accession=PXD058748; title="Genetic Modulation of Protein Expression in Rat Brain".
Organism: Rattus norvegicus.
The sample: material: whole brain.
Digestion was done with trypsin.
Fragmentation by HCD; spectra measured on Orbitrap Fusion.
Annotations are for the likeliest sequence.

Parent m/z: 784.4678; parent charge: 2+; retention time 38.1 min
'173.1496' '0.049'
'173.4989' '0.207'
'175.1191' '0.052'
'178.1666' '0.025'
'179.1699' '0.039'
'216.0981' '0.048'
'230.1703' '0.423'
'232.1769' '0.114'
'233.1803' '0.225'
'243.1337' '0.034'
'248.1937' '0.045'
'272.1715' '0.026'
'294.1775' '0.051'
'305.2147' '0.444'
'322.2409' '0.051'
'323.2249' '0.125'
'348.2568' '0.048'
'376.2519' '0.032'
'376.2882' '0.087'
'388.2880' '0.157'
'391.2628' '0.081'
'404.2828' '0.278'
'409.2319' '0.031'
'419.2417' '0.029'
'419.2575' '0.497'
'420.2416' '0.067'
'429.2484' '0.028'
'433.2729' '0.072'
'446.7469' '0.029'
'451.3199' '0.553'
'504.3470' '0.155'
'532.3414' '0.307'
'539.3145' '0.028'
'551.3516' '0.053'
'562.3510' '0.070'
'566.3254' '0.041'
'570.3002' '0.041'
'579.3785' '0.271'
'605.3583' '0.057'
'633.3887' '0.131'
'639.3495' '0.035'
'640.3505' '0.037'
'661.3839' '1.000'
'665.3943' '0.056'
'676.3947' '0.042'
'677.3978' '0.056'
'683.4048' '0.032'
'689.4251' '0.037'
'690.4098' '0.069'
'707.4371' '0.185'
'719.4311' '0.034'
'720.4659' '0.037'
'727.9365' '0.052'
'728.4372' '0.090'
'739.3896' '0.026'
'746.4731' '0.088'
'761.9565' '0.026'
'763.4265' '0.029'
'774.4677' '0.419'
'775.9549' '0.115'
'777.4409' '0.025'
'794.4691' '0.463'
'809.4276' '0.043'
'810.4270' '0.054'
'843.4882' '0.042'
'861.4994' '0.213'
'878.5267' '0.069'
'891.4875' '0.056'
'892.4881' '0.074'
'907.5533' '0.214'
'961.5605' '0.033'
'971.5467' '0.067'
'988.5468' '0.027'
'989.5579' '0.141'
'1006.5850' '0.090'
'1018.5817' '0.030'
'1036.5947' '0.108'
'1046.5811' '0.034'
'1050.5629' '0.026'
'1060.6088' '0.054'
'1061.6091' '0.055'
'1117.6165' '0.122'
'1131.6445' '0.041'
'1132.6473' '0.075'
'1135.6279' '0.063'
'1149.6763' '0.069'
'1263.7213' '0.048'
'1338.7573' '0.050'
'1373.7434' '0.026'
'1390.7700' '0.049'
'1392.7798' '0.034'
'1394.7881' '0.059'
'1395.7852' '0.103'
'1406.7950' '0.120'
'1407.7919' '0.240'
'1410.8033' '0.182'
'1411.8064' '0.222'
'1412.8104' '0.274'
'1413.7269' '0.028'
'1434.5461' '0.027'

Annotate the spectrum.
b3	661.3839
y1	451.3199
b1	419.2575
y4	794.4691
tag ion	305.2147
b4	774.4677
b2	532.3414
y2	579.3785
y5	907.5533
b5	861.4994
y3	707.4371
a2	504.3470
b6	989.5579
a3	633.3887
b7	1117.6165
p-17(2+)	775.9549
y6	1036.5947
a4	746.4731
a1	391.2628
y7-17	1132.6473
y2-17	562.3510
y7	1149.6763
y3-17	690.4098
b6-18	971.5467
SQ internal	216.0981
b5-18	843.4882
y3-18	689.4251
LE internal	243.1337
a6	961.5605
y6-18	1018.5817
y4-17	777.4409

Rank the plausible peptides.
  [+304.2071]-NLEISQQK[+304.2071] (0.99)